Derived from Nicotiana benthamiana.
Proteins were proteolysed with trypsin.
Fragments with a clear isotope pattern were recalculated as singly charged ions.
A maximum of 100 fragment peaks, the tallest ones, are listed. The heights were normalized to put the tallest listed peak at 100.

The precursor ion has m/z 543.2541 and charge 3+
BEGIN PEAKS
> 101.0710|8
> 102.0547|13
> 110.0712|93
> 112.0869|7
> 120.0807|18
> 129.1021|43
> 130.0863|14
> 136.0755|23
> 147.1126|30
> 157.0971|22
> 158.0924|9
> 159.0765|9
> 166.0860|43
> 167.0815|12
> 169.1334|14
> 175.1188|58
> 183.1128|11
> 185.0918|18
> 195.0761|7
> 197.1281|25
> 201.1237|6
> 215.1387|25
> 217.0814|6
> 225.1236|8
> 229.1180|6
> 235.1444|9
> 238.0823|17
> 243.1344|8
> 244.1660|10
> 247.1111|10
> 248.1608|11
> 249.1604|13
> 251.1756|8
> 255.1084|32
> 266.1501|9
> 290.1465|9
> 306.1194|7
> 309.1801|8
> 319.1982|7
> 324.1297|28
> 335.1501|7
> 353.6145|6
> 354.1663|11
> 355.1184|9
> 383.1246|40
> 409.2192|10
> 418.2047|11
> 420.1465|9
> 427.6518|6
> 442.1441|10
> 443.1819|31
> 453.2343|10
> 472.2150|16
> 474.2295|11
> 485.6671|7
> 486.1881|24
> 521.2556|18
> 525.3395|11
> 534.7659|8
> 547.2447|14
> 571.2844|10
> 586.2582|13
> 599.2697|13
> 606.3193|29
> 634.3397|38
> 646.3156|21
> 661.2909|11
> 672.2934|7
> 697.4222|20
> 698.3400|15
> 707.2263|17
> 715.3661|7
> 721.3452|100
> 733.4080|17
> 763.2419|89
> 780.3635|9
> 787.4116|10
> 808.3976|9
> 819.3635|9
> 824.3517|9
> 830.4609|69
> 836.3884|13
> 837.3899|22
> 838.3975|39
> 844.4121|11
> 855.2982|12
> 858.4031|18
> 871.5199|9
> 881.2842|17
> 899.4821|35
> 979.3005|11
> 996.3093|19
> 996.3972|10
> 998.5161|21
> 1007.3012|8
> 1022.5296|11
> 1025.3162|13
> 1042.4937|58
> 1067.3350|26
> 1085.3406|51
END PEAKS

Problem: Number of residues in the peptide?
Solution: The peptide has 15 residues.

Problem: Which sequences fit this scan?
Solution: DAHYVPSHDSSLSGR, probability 99%

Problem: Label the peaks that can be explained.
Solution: 110.07 is immonium H, 112.09 is immonium R-17, 136.08 is immonium Y, 158.09 is y1-17, 159.08 is a2, 175.12 is y1, 306.12 is b3-18, 324.13 is b3, 571.28 is y11^2+, 586.26 is b5, 606.32 is y6, 721.35 is y7, 858.40 is y8, 1042.49 is y10

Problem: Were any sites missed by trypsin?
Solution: None.

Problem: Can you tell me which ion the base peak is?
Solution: The signal at m/z 721.3452 is annotated y7: the last 7 residues (DSSLSGR), charge 1+.

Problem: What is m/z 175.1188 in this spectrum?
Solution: At m/z 175.1188 the ion is y1, which denotes the last residue (R), charge 1+.

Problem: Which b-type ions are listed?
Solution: b3 and b5.